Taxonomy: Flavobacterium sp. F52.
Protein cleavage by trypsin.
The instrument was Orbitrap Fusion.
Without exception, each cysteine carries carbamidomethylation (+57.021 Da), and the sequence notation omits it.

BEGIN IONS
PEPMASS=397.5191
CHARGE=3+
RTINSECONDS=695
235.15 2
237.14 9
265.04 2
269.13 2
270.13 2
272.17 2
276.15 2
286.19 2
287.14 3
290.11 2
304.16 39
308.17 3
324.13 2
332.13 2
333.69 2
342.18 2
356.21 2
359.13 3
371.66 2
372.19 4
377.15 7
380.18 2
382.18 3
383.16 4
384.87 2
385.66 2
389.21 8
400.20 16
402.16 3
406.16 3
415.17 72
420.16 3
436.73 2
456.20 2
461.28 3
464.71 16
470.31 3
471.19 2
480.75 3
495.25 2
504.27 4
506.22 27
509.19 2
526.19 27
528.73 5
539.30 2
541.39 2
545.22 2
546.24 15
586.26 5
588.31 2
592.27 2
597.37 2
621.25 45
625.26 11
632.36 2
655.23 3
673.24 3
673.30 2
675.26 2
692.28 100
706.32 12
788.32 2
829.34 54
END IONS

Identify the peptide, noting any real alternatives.
VYVHADSDER (very high, 99%)

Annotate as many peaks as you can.
287.14 is y2-NH3, 304.16 is y2, 308.17 is internal VHA, 324.13 is internal HAD, 400.20 is internal YVH, 402.16 is y3-NH3, 415.17 is y7 2+, 456.20 is y8-NH3 2+, 464.71 is y8 2+, 506.22 is y4, 546.24 is y9 2+, 621.25 is y5, 675.26 is y6-NH3, 692.28 is y6, 829.34 is y7

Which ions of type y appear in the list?
y2, y4, y5, y6, y7, y8 and y9.

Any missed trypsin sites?
Zero.

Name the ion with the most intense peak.
m/z 692.28 is labelled y6, which refers to the last 6 residues (ADSDER), charge 1+.

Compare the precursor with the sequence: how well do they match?
Calculated m/z 397.5194 implies an error of -0.8 ppm.